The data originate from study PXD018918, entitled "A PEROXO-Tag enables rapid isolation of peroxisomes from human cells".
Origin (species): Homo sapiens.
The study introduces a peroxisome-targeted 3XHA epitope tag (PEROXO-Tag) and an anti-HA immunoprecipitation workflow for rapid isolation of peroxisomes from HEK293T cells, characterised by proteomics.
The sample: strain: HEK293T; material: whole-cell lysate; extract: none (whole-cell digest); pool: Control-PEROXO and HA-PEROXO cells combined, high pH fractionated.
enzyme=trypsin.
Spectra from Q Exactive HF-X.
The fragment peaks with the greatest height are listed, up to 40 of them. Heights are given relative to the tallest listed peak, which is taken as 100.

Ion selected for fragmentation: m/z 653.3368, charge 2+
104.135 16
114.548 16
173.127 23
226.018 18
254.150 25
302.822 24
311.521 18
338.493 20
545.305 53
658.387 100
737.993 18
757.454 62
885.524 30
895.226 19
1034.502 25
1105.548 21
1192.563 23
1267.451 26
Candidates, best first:
- ISAC(mmts)QVIAEAVR - confident, 99%
Elemental formula: C54H96N16O17S2
Calculated mass: 1304.6581 Da
Error: +0.7 ppm
Intensity explained: 67%
From protein: T-complex protein 1 subunit eta (CCT7, Q99832)
Stretches of unproven order: A8-R12
Fragment annotation: 658.387 -> y6, 757.454 -> y7, 545.305 -> y5, 885.524 -> y8, 254.150 -> b3-H2O, 1034.502 -> y9, 1192.563 -> y11, 173.127 -> a2, 1105.548 -> y10